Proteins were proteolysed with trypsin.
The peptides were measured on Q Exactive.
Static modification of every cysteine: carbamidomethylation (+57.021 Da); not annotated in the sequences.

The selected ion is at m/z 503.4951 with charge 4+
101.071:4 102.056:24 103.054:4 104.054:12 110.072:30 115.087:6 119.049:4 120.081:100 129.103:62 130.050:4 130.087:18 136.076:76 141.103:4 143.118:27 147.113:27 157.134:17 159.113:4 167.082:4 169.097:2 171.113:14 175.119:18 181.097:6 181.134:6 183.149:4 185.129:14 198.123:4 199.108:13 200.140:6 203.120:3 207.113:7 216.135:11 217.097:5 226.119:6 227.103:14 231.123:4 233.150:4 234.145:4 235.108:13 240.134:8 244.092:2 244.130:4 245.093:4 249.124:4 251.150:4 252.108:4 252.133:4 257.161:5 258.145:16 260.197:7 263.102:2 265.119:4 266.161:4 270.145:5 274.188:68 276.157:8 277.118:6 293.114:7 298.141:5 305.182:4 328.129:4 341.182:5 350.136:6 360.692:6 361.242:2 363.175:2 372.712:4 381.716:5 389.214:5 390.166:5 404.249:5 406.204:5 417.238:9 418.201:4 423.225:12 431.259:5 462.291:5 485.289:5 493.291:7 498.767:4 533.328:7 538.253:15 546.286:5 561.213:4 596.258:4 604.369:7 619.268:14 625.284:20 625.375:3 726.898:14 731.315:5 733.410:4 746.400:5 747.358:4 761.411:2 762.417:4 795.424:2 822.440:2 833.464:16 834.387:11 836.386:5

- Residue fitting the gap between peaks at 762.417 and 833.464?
  The separation is 71.047, consistent with alanine (A) at residue mass 71.037.

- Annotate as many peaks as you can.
  y1 at 147.11, y2 at 276.16, y3 at 423.23, y4 at 538.25, y5 at 625.28, b2 at 266.16, b4 at 493.29, b7 at 762.42, b7²⁺ at 381.72, b8 at 833.46, b8²⁺ at 417.24, b9²⁺ at 498.77, y1-H2O at 129.10, y1-NH3 at 130.09, y2-H2O at 258.15, y3-NH3 at 406.20, b3-NH3 at 363.18, b7-H2O²⁺ at 372.71, internal TAA-H2O at 226.12, internal TAA at 244.13, internal PTA-H2O at 252.13, internal PTA at 270.15, internal PTAA at 341.18, internal FSD at 350.14, imm E at 102.06, imm H at 110.07, imm F at 120.08, imm Y at 136.08

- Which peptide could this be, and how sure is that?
  KHNIPTAAYENFSDFEK, confident

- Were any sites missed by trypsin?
  Total missed: 1 (after K1).

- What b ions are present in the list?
  b2, b4, b7, b8 and b9.

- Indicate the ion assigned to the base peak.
  m/z 120.081 is assigned as imm F, that is, the immonium ion of phenylalanine.

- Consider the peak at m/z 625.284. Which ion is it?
  The peak at m/z 625.284 is y5: the last 5 residues (SDFEK), charge 1+.